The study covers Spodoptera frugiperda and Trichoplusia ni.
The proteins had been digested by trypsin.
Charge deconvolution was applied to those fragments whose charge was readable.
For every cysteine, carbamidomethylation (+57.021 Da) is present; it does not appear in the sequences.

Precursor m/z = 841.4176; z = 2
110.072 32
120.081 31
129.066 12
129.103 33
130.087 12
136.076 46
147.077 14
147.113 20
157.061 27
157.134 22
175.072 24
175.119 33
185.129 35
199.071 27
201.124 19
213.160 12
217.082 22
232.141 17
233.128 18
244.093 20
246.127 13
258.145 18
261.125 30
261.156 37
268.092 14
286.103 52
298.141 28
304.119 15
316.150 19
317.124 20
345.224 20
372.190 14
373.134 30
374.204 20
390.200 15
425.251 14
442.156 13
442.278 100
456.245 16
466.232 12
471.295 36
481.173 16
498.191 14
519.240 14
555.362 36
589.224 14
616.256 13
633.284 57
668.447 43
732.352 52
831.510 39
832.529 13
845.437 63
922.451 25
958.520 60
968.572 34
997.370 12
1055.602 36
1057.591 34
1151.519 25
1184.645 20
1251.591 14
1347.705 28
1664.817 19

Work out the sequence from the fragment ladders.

The precursor's neutral mass is 1680.821 Da, given m/z 841.4176 and charge 2+.

The y-ion series, read from the C-terminus, with a start of 19.018 (water plus a proton):
y1 147.113: +128.095 = K
y2 261.156: +114.043 = N
y3 390.200: +129.044 = E
y4 519.240: +129.040 = E
y5 633.284: +114.044 = N
y6 732.352: +99.068 = V
y7 845.437: +113.085 = L/I
y8 958.520: +113.083 = L/I
y9 1057.591: +99.071 = V
End of the y ladder to MH+: 624.24 = a stretch that the mass alone does not identify

Combined: [gap 624.24]VLLVNEENK. These steps give only the mass of each gap. Each L may be isoleucine.

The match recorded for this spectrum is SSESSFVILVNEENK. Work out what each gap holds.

624.24 Da is SSESSF, whose residues add up to 624.239.
Calculated mass 1680.821 Da; observed 1680.821 Da.

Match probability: 0.99
Explained peaks: y7 845.44 | y8 958.52 | y5 633.28 | y6 732.35 | b3-H2O 286.10 | y2 261.16 | y9 1057.59 | y1-H2O 129.10 | imm(F) 120.08 | b4-H2O 373.13 | b2-H2O 157.06 | b2 175.07 | y1 147.11 | internal-LVNE 456.25 | y3 390.20 | y3-H2O 372.19 | y4 519.24 | a2 147.08 | y5-NH3 616.26 | y1-NH3 130.09